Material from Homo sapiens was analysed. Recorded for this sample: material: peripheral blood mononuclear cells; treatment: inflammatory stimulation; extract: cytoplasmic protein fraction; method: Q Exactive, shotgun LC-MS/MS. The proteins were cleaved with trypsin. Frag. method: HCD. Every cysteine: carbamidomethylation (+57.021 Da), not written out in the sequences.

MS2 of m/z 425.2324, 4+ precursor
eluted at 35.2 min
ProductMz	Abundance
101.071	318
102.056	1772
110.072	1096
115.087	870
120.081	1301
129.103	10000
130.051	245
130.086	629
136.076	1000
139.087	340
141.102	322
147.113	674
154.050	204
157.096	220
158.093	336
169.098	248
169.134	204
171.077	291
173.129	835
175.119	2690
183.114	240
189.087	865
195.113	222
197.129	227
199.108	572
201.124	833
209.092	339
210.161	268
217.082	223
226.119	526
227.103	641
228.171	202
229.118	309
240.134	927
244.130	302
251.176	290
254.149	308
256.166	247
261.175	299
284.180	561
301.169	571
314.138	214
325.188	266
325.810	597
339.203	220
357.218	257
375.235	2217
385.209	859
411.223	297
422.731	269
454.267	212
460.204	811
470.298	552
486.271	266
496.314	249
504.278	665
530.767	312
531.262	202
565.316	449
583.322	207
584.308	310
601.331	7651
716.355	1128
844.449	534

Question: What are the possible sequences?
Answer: IKVEPASEKDPESLR [confident]

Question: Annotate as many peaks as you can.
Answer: 102.056 imm E, 158.093 y1-NH3+, 175.119 y1+, 244.130 y4-NH3++, 284.180 b5++, 301.169 y5++, 375.235 y3+, 422.731 y7++, 454.267 int. KVEP, 460.204 int. SEKD, 470.298 b4+, 486.271 y4-H2O+, 504.278 y4+, 530.767 y9++, 583.322 y5-H2O+, 584.308 y5-NH3+, 601.331 y5+, 716.355 y6+, 844.449 y7+